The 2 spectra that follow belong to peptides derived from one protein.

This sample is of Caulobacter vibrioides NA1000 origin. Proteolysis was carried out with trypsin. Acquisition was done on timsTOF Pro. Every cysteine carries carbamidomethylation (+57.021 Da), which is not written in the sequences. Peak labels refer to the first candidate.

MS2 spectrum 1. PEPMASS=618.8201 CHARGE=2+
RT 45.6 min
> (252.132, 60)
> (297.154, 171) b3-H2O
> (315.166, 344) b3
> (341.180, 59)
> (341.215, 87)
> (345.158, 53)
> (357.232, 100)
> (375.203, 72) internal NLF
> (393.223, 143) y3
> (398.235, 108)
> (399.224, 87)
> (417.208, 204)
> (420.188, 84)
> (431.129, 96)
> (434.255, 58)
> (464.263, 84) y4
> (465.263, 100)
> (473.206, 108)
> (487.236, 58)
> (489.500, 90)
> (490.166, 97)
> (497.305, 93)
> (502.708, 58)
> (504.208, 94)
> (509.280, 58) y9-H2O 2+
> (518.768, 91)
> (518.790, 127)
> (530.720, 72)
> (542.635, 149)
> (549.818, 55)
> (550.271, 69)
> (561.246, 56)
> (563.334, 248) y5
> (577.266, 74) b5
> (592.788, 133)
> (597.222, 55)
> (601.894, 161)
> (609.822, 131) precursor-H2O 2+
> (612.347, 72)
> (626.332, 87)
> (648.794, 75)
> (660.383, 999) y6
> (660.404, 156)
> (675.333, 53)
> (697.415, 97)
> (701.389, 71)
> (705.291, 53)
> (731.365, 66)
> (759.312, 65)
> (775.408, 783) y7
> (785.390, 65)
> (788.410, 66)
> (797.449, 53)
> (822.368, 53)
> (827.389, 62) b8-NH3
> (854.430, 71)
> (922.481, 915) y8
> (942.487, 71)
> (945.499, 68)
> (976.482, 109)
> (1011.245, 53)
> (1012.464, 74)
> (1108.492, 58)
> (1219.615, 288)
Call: SNLFDPVAFAR [99%]

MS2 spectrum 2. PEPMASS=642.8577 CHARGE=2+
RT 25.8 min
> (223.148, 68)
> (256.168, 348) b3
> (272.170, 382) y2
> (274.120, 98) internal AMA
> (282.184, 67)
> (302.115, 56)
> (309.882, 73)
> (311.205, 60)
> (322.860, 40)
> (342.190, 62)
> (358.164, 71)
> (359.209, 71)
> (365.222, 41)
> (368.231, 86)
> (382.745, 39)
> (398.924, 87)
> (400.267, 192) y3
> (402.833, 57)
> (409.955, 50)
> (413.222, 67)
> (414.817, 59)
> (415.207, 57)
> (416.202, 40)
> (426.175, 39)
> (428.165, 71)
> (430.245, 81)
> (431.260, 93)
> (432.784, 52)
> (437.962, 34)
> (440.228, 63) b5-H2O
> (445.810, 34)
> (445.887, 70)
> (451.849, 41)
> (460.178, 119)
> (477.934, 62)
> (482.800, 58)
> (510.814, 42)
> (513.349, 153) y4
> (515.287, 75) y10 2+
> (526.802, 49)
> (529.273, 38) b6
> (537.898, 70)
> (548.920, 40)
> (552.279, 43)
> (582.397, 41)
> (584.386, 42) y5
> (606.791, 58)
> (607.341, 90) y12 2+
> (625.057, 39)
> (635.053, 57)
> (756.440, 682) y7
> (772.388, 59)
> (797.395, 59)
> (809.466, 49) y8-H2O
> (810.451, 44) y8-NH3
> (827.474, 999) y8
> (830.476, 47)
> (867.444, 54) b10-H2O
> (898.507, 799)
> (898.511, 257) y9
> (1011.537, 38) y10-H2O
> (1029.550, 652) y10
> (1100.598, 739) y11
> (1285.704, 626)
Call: ALAMAADGALKPR [99%]

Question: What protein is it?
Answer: protein O-GlcNAc transferase (CCNA_03834, A0A0H3CG57).

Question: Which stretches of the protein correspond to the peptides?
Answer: ALAMAADGALKPR (554-566), SNLFDPVAFAR (574-584).

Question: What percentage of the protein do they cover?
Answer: A total of 24 of 596 residues (4%).